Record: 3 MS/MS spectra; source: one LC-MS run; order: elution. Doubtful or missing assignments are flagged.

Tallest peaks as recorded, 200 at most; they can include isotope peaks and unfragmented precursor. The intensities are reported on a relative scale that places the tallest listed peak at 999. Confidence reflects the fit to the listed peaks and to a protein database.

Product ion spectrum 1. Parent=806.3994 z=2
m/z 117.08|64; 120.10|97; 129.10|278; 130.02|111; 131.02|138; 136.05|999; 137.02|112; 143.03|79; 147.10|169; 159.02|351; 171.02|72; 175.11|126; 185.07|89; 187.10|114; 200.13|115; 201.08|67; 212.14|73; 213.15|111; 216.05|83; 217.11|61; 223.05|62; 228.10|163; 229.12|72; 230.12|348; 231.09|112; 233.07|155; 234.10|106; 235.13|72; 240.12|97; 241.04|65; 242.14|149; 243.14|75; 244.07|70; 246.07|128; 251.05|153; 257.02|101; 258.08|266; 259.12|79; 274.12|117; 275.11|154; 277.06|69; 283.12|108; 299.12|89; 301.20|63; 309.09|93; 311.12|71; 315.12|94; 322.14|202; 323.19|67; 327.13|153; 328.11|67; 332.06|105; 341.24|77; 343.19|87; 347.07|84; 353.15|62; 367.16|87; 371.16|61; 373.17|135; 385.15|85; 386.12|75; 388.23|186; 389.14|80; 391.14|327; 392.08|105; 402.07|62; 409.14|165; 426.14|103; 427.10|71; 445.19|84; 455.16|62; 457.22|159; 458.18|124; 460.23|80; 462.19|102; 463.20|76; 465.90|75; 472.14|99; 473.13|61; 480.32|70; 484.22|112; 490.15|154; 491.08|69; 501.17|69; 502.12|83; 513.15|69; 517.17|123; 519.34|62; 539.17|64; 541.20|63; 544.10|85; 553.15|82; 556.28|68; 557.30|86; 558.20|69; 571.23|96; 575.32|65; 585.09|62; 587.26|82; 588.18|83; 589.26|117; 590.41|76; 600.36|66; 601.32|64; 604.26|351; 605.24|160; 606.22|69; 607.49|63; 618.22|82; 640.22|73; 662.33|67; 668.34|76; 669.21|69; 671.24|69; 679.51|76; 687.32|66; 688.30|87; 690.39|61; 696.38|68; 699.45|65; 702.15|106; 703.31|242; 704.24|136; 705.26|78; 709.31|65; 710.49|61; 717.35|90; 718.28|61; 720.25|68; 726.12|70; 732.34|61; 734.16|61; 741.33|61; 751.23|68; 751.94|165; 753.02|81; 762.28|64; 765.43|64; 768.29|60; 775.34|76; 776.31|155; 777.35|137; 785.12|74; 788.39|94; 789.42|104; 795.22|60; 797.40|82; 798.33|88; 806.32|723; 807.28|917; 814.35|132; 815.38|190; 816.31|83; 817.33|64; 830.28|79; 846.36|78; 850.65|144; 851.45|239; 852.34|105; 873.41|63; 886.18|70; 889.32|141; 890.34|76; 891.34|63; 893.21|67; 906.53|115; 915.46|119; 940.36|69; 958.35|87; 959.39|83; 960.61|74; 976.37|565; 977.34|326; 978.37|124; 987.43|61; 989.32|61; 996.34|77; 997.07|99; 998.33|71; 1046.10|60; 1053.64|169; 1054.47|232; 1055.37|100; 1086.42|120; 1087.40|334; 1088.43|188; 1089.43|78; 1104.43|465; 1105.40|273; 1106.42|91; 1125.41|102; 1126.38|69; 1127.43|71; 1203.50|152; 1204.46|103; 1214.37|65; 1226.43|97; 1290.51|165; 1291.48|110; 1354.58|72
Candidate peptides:
#1 SAYSVQSE[Carbamidomethyl]VSEIQK (0.75)
Assignments:
129.10	y1-H2O
131.02	a2
136.05	immonium Y
147.10	y1
159.02	b2
258.08	y2-NH3
275.11	y2
322.14	b3
371.16	y3-NH3
388.23	y3
391.14	b4-H2O
392.08	b4-H2O M+1
409.14	b4
445.19	y7^2
490.15	b5-H2O
517.17	y4
587.26	y5-NH3
604.26	y5
605.24	y5 M+1
618.22	b6-H2O
703.31	y6
704.24	y6 M+1
797.40	precursor-H2O^2
889.32	y7
890.34	y7 M+1
976.37	y8
977.34	y8 M+1
1104.43	y9
1105.40	y9 M+1
1203.50	y10
1204.46	y10 M+1
1290.51	y11
1291.48	y11 M+1

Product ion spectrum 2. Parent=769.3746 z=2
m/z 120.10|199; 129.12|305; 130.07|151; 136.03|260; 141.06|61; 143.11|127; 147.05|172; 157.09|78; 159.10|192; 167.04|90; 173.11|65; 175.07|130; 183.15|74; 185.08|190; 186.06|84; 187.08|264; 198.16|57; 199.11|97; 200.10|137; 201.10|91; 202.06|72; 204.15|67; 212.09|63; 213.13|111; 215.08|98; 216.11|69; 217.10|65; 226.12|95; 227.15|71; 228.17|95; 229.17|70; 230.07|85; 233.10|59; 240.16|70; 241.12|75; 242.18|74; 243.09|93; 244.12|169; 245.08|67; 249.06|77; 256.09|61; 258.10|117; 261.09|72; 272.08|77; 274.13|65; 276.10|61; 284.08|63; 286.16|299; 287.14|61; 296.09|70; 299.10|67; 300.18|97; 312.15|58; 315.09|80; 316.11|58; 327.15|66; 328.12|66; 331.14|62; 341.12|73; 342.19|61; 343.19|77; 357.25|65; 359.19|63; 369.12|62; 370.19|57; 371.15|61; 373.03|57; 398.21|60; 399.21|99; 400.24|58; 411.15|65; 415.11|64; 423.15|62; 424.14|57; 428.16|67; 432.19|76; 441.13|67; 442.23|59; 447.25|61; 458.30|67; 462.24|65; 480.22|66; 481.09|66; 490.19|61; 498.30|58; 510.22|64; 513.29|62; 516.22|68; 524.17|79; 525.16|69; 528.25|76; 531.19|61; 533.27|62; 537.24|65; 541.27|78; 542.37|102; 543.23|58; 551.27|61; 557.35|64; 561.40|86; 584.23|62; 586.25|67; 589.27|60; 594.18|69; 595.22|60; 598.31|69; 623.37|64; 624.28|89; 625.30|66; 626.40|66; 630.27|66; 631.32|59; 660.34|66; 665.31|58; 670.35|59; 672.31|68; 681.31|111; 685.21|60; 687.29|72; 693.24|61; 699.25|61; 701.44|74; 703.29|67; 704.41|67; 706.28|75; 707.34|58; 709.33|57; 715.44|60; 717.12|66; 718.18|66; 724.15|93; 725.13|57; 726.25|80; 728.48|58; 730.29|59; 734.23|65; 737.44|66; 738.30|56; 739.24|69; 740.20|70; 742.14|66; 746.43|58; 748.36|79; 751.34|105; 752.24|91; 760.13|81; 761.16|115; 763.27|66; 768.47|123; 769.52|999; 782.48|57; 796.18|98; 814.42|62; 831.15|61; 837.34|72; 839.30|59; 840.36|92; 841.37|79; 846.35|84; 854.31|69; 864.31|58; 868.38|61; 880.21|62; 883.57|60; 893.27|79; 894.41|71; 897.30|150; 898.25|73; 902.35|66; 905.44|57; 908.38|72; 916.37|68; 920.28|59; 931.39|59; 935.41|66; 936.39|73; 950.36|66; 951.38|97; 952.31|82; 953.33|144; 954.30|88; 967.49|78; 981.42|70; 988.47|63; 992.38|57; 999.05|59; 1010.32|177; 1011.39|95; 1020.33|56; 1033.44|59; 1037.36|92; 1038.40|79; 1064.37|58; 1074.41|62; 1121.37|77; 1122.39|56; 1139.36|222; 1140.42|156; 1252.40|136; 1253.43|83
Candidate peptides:
#1 DAVIELTDSNFE[Carbamidomethyl]K (0.70)
Assignments:
120.10	immonium F
129.12	y1-H2O
147.05	y1
159.10	a2
187.08	b2
258.10	a3
286.16	b3
371.15	a4
399.21	b4
480.22	y3
510.22	b5-H2O
528.25	b5
594.18	y4
681.31	y5
796.18	y6
839.30	b8-H2O
897.30	y7
898.25	y7 M+1
1010.32	y8
1011.39	y8 M+1
1139.36	y9
1140.42	y9 M+1
1252.40	y10
1253.43	y10 M+1

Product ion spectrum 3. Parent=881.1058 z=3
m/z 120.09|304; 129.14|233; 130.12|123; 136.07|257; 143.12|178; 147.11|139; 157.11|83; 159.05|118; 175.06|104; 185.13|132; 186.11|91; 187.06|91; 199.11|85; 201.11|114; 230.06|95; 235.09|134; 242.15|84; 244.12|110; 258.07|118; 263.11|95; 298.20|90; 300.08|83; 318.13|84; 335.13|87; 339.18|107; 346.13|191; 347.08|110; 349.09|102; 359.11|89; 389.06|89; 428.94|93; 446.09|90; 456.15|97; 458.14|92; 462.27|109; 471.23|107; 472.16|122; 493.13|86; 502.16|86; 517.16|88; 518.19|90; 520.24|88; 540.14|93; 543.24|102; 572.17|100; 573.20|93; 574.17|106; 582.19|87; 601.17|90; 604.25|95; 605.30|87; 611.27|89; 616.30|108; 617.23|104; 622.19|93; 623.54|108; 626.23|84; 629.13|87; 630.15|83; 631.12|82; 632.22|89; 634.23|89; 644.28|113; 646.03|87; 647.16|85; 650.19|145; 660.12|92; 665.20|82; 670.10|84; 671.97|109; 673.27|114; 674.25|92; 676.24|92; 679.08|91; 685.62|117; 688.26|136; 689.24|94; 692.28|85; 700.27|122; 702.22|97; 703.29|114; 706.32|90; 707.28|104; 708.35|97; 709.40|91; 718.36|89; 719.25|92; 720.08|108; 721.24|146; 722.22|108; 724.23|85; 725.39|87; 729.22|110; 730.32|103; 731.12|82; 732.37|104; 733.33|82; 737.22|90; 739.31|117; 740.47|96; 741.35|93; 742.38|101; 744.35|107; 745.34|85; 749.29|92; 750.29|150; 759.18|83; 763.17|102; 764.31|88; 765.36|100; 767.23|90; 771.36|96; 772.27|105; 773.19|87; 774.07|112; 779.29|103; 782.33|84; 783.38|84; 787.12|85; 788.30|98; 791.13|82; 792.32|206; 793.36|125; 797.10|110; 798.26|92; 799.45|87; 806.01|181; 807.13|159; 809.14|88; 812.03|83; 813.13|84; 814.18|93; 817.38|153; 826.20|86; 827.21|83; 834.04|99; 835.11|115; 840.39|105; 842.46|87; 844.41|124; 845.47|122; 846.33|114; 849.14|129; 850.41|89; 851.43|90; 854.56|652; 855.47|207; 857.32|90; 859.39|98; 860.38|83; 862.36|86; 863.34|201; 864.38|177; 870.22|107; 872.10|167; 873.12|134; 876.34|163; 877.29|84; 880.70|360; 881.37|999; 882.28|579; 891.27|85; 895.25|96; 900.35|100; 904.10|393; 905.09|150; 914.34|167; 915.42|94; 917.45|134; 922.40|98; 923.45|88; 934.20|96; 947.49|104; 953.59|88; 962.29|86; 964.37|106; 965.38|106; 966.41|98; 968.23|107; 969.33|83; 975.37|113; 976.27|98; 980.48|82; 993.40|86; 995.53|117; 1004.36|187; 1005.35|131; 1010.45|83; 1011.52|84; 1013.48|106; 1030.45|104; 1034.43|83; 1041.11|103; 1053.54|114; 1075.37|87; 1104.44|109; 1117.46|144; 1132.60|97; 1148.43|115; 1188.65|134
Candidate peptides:
#1 FDDDENVVPLQVTH[Carbamidomethyl]EGDLVLTTK (0.35)
Assignments:
120.09	immonium F
129.14	y1-H2O
147.11	y1
263.11	b2
349.09	y3
462.27	y4
493.13	b4
622.19	b5
834.04	b14^2
854.56	y15^2
904.10	y16^2
1041.11	b18^2

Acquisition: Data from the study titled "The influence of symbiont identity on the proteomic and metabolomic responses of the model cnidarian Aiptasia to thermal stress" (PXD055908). Species: Exaiptasia diaphana. Sample conditions: material: host tissue fraction (symbionts removed). Cleaved with trypsin. Acquisition: HCD on Orbitrap Fusion Lumos. Low-resolution MS/MS; allow 0.5 m/z on fragment masses.